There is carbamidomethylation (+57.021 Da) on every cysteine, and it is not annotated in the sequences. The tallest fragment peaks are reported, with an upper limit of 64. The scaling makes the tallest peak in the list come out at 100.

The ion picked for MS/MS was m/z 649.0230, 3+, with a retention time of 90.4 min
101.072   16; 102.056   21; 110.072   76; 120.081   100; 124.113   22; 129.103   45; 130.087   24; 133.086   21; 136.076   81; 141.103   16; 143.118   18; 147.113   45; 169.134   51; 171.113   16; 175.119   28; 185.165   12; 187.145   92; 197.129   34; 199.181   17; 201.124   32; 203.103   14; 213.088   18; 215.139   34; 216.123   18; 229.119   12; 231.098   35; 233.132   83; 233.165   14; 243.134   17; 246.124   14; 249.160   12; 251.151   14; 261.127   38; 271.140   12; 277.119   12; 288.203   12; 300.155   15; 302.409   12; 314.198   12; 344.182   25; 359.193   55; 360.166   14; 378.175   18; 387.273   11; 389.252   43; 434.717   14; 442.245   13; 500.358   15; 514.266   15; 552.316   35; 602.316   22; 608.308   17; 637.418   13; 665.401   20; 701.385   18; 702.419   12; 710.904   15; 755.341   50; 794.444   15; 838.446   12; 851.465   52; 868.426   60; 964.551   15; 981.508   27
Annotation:
136.08	imm(Y)
110.07	imm(H)
868.43	b_7
851.47	y_6
755.34	b_6
129.10	y_1-H2O
147.11	y_1
389.25	y_2
552.32	y_3
201.12	a_2
981.51	b_8
130.09	y_1-NH3
102.06	imm(E)
665.40	y_4
378.18	b_6++
608.31	b_5
300.16	int IGE
964.55	y_7
794.44	y_5
434.72	b_7++
229.12	b_2
Proposed peptide: DLEHLM(ox)LLIGELYK(gg)K 0.99
PTMs: oxidation on M6 and a diglycine remnant of ubiquitin on K14; Molecular formula: C88H145N21O26S; Theoretical neutral mass: 1944.0390 Da; Precursor mass error: +4.2 ppm; Protein match: Nuclear pore complex protein Nup205 (NUP205, Q92621); Location: 438-452; Species: Homo sapiens; Order not fixed by the main ion series: D1-L2, E3-L5
Another precursor seems to contribute: M(ox)LTELLFELHVAATPDK/3 at m/z 648.68, with b_2 261.13, y_3 359.19, y_6 602.32, y_7 701.39, y_8 838.45

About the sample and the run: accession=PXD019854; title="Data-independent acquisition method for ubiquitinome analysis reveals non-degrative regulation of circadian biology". Organism(s): Homo sapiens. Lysis in SDC buffer, reduction/alkylation, trypsin/LysC digestion; basic reversed-phase fractionation into 96 fractions concatenated into pools; K-ε-GG antibody diGly enrichment; nanoLC (50 cm C18) on Q Exactive HF-X, DDA Top12 HCD for library. Experimental condition: strain: U2OS; material: cells; treatment: MG132 (proteasome inhibitor); dose: 10 µM; time: 4 h; medium: DMEM with 10% fetal bovine serum; extract: diGly (K-ε-GG) antibody enrichment; fraction: pool P2. The protein sample was treated with trypsin for digestion. Dissociation method: HCD.